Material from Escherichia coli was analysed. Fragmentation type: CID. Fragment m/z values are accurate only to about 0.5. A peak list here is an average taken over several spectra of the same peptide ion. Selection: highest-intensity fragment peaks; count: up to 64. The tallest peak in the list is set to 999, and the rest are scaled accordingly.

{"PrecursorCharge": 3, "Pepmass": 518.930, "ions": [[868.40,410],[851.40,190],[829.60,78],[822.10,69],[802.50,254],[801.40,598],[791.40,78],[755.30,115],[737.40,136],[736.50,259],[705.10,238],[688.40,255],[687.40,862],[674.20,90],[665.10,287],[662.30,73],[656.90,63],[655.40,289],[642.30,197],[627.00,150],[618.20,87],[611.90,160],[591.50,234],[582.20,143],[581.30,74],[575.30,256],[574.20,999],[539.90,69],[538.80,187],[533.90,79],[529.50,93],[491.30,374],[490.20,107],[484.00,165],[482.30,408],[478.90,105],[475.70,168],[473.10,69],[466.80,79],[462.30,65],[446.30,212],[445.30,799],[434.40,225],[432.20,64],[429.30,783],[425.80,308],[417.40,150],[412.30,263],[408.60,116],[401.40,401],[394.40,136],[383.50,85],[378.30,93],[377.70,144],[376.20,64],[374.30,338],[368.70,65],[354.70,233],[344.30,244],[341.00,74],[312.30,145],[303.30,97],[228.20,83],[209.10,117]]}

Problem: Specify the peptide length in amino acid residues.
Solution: The peptide is 15 residues long.

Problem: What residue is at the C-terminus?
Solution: That is lysine (K).

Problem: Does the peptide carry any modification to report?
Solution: Nope.

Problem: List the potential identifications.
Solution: EPANDNINLEAAGVK
Reliability: 0.99

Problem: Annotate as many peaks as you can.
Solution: 574.20 (y6); 687.40 (y7); 445.30 (y5); 801.40 (y8); 868.40 (b8); 482.30 (b9-H2O 2+); 401.40 (y8 2+); 491.30 (b9 2+); 374.30 (y4); 425.80 (b8-H2O 2+); 655.40 (b13 2+); 665.10 (y13 2+); 412.30 (b4); 575.30 (y6 iso1); 688.40 (y7 iso1); 802.50 (y8 iso1); 344.30 (y7 2+); 591.50 (b11 2+); 446.30 (y5 iso1); 627.00 (b12 2+); 377.70 (b7 2+); 209.10 (b2-H2O); 303.30 (y3); 228.20 (y2-H2O); 368.70 (b7-H2O 2+)

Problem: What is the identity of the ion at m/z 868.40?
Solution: The ion at m/z 868.40 is b8, corresponding to the first 8 residues (EPANDNIN), charge 1+.

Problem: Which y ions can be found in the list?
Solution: y3, y4, y5, y6, y7, y8 and y13.

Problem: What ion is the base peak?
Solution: m/z 574.20 is y6: the last 6 residues (EAAGVK), charge 1+.